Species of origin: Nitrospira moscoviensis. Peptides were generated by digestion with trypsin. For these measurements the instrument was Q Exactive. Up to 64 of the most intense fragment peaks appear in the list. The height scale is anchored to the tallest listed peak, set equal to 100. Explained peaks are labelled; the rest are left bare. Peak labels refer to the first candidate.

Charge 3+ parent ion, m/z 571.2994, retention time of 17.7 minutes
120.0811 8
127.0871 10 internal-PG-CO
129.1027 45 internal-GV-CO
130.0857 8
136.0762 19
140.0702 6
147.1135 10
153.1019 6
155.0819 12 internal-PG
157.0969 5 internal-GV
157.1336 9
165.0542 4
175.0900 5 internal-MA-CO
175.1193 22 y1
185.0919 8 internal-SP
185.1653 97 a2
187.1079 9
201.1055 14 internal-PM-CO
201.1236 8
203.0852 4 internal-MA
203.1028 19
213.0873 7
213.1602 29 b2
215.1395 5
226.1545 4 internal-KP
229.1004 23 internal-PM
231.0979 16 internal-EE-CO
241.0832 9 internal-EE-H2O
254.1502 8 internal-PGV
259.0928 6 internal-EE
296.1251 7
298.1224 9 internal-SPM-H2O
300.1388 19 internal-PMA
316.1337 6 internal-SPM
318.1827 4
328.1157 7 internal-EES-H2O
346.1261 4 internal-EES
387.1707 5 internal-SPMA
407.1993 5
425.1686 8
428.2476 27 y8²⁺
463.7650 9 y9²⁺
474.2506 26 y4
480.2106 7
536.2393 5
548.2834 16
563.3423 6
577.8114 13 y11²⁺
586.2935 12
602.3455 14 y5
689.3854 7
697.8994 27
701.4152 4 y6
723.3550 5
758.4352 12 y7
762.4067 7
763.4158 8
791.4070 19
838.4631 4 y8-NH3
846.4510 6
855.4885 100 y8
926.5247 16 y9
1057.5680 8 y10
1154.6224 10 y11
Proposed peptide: LVEESPMAPGVKPMAR
Assignment confidence: 0.90
Not ruled out: -
Mods: none | Chemical formula: C74H126N20O22S2 | Theoretical neutral mass: 1710.8797 Da | Precursor error: -1.9 ppm | Matched intensity: 70% | Protein: Uncharacterized protein (NITMOv2_1004, A0A0K2G8Z6) | Species: Nitrospira moscoviensis | Neutral mass: 1710.876 Da | Stretches of unproven order: L1-V2, E3-S5, P13-A15